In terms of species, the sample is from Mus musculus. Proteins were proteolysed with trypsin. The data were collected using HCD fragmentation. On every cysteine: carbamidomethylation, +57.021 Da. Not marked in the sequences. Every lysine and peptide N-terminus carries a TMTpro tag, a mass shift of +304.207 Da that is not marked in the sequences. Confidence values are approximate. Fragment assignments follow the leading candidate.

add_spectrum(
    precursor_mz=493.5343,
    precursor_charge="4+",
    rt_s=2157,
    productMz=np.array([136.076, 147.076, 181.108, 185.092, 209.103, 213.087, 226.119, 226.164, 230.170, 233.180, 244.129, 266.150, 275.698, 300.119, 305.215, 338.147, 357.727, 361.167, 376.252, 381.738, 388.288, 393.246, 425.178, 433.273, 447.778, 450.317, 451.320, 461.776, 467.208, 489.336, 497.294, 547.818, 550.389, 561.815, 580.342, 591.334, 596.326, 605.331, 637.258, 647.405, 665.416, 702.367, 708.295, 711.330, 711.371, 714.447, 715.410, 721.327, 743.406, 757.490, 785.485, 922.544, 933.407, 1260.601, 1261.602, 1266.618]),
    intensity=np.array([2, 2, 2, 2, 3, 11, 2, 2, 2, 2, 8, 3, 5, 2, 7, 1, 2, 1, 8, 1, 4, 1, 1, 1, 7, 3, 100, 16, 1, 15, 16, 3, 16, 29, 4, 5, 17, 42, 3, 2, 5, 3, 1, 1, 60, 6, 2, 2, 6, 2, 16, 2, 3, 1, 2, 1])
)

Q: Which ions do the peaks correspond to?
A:
181.11: internal AH-CO
185.09: internal SP
209.10: internal AH
213.09: internal PD
226.12: internal PQ
226.16: y1++
275.70: y2++
300.12: internal SPD
305.22: whole tag
338.15: internal HAE
376.25: b1+
381.74: y4++
425.18: internal HAES
451.32: y1+
461.78: b6++
489.34: b2+
497.29: b7++
550.39: y2+
561.82: b8++
596.33: b9-H2O++
605.33: b9++
647.41: y3-H2O+
665.42: y3+
702.37: b11-H2O++
711.37: b11++
714.45: b4+
757.49: a5+
785.49: b5+
922.54: b6+

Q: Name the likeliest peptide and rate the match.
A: ALPQAHAESPDVK, secure

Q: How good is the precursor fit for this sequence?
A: Calc. m/z 493.5343, error -0.1 ppm.

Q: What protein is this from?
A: Spectrin beta chain, non-erythrocytic 1 (Sptbn1, Q62261), residues 809 to 821.

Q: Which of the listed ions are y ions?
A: y1, y2, y3 and y4.